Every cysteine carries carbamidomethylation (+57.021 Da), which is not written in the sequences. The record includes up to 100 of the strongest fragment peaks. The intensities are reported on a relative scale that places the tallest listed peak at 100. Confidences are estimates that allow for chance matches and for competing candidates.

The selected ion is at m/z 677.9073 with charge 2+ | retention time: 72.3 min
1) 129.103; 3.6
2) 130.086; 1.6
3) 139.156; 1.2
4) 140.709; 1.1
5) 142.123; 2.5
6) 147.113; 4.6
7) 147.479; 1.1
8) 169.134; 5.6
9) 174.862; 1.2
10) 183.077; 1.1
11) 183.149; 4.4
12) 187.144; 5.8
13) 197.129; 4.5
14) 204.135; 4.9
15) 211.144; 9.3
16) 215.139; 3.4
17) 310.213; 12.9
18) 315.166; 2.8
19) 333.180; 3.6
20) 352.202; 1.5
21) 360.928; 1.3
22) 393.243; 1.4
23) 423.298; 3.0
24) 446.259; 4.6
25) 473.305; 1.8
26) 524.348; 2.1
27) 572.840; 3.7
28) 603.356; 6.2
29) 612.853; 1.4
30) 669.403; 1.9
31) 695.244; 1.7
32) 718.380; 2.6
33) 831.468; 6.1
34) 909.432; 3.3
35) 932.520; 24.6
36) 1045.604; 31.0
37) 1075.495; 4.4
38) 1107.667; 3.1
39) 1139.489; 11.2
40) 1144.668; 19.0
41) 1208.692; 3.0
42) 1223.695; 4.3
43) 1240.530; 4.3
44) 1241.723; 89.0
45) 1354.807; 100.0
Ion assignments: 147.113 (y1 +K), 603.356 (y5), 718.380 (y6 +D), 831.468 (y7 +L), 932.520 (y8 +T), 1045.604 (y9 +I), 1144.668 (y10 +V), 572.840 (y10++), 1241.723 (y11 +P), 211.144 (b2 +IP), 310.213 (b3 +V), 423.298 (b4 +I), 524.348 (b5 +T), 1107.667 (b10), 1208.692 (b11 +T), 129.103 (y1-H2O), 130.086 (y1-NH3), 612.853 (y11-NH3++), 183.149 (a2), 669.403 (precursor-NH3++), 1354.807 (precursor), 169.134 (PV-CO internal), 187.144 (IT-CO internal), 197.129 (PV internal), 215.139 (IT internal)
Possible identities:
1) IPVITLDRQATK (very strong)
PTMs: none; Elemental formula: C60H107N17O18; Theoretical neutral mass: 1353.7980 Da; Mass error: +1.5 ppm; Share of listed intensity explained: 86%; Bonds covered: 9 of 11; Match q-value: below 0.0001; Neutral mass: 1353.800 Da; Order not shown by the fragments: R8-A10

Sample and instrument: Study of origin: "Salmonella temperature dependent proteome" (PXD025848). This sample is of Salmonella enterica subsp. enterica serovar Typhimurium str. 14028S origin. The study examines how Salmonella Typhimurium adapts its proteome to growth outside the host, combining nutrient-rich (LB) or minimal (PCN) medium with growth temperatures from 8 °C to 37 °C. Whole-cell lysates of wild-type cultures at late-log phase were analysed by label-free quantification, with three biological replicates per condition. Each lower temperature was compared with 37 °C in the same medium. The sample: strain: 14028s (NCTC 12023); genotype: wild type; material: whole cell lysate; treatment: growth temperature 20 °C; medium: LB medium. Digested with trypsin. Instrument of acquisition: Q Exactive.